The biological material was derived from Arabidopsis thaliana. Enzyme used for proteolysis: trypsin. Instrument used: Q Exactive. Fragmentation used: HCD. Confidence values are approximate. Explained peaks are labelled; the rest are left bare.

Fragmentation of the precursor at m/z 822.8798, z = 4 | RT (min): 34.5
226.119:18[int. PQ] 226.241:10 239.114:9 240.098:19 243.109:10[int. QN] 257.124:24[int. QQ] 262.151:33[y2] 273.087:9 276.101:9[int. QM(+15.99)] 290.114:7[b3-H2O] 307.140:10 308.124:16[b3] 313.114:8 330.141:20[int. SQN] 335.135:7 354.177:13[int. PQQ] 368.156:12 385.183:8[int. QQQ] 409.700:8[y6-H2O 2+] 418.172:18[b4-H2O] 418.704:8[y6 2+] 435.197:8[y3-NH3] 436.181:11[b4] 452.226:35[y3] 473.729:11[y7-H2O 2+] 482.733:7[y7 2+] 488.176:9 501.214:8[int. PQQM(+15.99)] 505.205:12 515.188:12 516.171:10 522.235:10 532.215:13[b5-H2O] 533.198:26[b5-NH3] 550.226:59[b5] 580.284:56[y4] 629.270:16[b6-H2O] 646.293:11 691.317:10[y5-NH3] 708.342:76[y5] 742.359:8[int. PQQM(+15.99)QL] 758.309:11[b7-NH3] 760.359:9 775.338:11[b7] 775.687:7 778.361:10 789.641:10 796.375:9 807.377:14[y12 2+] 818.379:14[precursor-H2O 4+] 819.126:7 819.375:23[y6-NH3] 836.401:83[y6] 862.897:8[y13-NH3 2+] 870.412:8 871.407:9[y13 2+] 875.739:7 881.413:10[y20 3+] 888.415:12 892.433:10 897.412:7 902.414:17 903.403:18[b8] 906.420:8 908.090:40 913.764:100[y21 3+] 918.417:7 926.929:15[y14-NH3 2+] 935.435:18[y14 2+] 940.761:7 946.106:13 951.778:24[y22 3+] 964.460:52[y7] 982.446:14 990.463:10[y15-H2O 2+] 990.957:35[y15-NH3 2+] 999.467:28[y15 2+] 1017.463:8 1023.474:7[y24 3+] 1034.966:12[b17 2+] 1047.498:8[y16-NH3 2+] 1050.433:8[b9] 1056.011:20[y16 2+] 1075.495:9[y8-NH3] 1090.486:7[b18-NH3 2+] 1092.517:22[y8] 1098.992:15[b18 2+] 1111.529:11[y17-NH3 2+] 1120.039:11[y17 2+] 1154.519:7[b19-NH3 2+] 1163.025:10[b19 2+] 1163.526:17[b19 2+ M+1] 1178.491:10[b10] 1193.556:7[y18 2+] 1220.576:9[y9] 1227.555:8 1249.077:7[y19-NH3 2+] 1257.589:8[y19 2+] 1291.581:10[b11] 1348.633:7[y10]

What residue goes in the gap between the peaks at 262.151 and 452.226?
Taking the difference yields 190.075, in agreement with tryptophan (W) with oxidation to kynurenine, residue mass 190.074.

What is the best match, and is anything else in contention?
GYSQNPQQM(+15.99)QLQQQHQQQQQQQQW(+3.99)SR
Match confidence: 90%
Close rivals: none

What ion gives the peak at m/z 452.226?
m/z 452.226 = y3; the last 3 residues (WSR), charge 1+.